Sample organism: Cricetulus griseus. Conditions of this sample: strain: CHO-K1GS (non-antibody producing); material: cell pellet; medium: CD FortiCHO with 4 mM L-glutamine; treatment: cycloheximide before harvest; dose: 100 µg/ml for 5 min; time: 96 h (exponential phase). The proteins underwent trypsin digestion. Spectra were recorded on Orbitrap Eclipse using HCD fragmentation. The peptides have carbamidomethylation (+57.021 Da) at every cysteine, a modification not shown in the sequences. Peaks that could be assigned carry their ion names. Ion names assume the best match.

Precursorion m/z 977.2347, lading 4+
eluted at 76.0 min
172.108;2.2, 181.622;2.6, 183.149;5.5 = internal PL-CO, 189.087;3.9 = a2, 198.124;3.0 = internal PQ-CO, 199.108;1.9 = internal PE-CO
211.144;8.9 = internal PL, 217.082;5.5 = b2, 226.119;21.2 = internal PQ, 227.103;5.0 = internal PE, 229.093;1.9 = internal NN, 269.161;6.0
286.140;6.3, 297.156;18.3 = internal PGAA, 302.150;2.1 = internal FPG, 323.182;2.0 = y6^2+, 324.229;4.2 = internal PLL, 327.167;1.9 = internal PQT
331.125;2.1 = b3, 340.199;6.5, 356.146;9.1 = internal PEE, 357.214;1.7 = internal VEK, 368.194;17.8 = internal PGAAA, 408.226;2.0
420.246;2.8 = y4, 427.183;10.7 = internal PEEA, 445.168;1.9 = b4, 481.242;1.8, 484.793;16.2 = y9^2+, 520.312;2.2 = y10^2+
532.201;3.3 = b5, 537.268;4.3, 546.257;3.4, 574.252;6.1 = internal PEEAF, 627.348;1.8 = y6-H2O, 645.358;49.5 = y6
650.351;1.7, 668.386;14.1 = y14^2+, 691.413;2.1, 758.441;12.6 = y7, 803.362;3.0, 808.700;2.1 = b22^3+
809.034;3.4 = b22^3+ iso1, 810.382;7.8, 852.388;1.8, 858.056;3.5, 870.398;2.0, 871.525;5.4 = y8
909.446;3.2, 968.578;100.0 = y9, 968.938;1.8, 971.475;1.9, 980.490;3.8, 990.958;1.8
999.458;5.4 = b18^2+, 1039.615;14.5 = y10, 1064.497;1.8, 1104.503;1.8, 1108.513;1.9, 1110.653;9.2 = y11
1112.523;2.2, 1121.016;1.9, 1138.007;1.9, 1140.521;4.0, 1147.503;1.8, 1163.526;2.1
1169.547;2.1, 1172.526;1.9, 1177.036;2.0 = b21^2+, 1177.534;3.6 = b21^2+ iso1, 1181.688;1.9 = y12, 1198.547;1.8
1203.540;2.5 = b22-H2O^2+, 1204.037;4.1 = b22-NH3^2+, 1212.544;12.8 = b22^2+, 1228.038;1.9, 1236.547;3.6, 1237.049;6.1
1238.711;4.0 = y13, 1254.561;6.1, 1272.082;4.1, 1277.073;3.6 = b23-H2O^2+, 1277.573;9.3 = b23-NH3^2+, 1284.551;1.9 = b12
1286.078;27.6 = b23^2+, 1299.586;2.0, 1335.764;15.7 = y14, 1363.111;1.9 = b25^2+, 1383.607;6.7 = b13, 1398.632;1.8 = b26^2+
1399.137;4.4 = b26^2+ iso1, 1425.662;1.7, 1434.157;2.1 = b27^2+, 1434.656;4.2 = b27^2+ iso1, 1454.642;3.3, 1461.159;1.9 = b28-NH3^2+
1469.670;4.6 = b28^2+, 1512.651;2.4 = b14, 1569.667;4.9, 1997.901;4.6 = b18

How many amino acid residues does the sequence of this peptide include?
37 residues long.

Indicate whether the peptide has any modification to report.
Nope.

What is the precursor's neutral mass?
Applying (m/z − 1.00728) × 4 yields 3904.910 Da.

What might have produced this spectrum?
- SENNSSNSDIVHVEKEEVPEEAFPGAAAPLLPQTTAK - confident, 99%

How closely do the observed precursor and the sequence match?
Theory gives m/z 977.2314; the error is then +3.3 ppm.

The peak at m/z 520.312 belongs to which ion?
m/z: 520.312 | Ion: y10^2+ | Description: the last 10 residues (APLLPQTTAK), charge 2+